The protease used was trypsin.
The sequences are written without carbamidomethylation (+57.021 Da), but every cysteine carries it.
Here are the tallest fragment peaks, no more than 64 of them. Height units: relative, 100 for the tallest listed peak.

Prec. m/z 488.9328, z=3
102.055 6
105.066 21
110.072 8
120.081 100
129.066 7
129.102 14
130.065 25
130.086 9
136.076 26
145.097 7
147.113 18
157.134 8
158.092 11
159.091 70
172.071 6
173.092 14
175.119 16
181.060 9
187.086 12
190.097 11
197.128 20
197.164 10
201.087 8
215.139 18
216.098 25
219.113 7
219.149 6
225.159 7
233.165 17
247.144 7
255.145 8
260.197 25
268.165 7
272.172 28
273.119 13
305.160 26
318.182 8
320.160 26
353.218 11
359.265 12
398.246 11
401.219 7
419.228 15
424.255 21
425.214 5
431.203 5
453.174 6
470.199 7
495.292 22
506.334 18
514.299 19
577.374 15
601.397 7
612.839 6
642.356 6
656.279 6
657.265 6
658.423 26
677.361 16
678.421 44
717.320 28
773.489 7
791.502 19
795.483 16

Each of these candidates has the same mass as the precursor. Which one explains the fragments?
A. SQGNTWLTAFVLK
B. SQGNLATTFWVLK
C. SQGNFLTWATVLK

A

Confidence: high, 99%
Peak labels: 120.081 -> F immonium, 129.102 -> y(1)-18, 130.086 -> y(1)-17, 147.113 -> y(1), 159.091 -> W immonium, 216.098 -> b(2), 260.197 -> y(2), 273.119 -> b(3), 318.182 -> internal AFV, 320.160 -> internal TAF, 359.265 -> y(3), 401.219 -> internal TWL, 419.228 -> internal TAFV, 470.199 -> b(5)-18, 506.334 -> y(4), 577.374 -> y(5), 656.279 -> b(6)-18, 657.265 -> b(6)-17, 678.421 -> y(6), 773.489 -> y(7)-18, 791.502 -> y(7)